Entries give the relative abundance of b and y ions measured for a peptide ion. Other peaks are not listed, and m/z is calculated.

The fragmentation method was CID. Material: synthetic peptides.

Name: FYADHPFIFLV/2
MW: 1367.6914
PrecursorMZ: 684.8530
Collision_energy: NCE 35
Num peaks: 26
231.170 7 y2
311.139 2 b2
317.635 1 b5(2+)
366.161 1 b6(2+)
378.239 7 y3
382.176 1 b3
491.323 1 y4
494.269 1 y8(2+)
496.237 2 b8(2+)
497.203 2 b4
529.787 1 y9(2+)
569.771 27 b9(2+)
611.319 1 y10(2+)
626.313 100 b10(2+)
634.262 4 b5
638.391 1 y5
731.315 1 b6
735.444 3 y6
872.503 1 y7
878.383 2 b7
987.530 1 y8
991.467 28 b8
1058.567 6 y9
1138.536 31 b9
1221.630 1 y10
1251.620 5 b10

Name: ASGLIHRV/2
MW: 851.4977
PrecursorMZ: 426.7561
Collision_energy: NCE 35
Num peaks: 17
159.076 4 b2
216.098 8 b3
262.669 7 y4(2+)
274.187 19 y2
319.211 9 y5(2+)
329.182 27 b4
347.722 90 y6(2+)
368.217 29 b7(2+)
391.238 53 y7(2+)
411.246 87 y3
442.266 10 b5
524.330 100 y4
579.325 11 b6
637.414 7 y5
694.436 20 y6
735.426 1 b7
781.468 1 y7

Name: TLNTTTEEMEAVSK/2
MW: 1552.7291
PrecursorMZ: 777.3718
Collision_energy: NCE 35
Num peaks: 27
234.145 17 y2
329.182 6 b3
333.213 10 y3
397.192 1 y7(2+)
404.250 19 y4
430.230 10 b4
461.713 2 y8(2+)
512.237 1 y9(2+)
531.277 11 b5
533.293 21 y5
613.284 3 y11(2+)
632.325 6 b6
664.333 21 y6
670.306 58 y12(2+)
761.368 11 b7
793.376 28 y7
890.410 7 b8
922.419 41 y8
1021.451 6 b9
1023.466 100 y9
1124.514 62 y10
1150.493 10 b10
1221.530 11 b11
1225.562 40 y11
1320.599 28 b12
1339.605 68 y12
1407.631 5 b13

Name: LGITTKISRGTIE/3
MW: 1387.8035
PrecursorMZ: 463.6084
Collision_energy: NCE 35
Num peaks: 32
148.060 8 y1
171.113 7 b2
261.145 2 y2
284.197 5 b3
307.697 1 b6(2+)
331.677 1 y6(2+)
362.192 1 y3
364.239 1 b7(2+)
385.245 2 b4
388.219 4 y7(2+)
419.214 1 y4
452.267 7 y8(2+)
485.806 1 b9(2+)
486.292 2 b5
502.790 17 y9(2+)
514.317 1 b10(2+)
553.314 68 y10(2+)
564.840 7 b11(2+)
575.315 2 y5
609.856 69 y11(2+)
614.387 3 b6
621.382 50 b12(2+)
638.367 100 y12(2+)
662.347 6 y6
727.471 1 b7
775.431 4 y7
814.503 1 b8
903.526 1 y8
970.604 1 b9
1004.573 1 y9
1027.626 1 b10
1128.674 1 b11